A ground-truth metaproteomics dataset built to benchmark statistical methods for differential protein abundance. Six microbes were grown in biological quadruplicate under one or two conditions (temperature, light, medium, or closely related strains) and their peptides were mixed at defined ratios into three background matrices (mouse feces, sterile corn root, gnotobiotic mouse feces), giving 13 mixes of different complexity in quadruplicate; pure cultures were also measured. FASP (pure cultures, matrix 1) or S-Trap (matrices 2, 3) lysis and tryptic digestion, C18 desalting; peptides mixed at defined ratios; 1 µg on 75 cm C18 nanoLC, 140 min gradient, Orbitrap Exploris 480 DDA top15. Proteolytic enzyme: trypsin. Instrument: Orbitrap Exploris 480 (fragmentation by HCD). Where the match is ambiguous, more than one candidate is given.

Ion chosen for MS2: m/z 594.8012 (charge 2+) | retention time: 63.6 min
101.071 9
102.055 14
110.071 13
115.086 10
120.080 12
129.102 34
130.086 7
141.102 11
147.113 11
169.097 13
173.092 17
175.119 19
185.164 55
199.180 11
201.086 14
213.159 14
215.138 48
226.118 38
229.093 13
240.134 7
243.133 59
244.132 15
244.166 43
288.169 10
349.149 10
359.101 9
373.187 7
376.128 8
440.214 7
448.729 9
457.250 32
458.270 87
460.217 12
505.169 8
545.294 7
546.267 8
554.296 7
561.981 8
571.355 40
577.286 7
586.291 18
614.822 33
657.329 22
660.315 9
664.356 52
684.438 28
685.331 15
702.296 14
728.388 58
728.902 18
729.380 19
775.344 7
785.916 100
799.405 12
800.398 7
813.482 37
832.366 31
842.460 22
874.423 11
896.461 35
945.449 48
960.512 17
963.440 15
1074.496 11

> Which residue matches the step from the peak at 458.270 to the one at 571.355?
Gap 113.085: leucine or isoleucine (L/I), residue mass 113.084.

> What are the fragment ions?
102.055 immonium E | 175.119 y1 | 229.093 b2 | 359.101 b3-NH3 | 376.128 b3 | 458.270 y4 | 505.169 b4 | 571.355 y5 | 586.291 precursor-NH3²⁺ | 684.438 y6 | 813.482 y7 | 960.512 y8

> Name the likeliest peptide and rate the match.
1. NNM(ox)EIIPVSR [0.90]
Apparently also in the isolation window: IELGDDVSDPK (2+), giving 147.113 y1 | 243.133 b2 | 244.166 y2 | 545.294 y5 | 660.315 y6 | 775.344 y7 | 832.366 y8 | 945.449 y9 | 1074.496 y10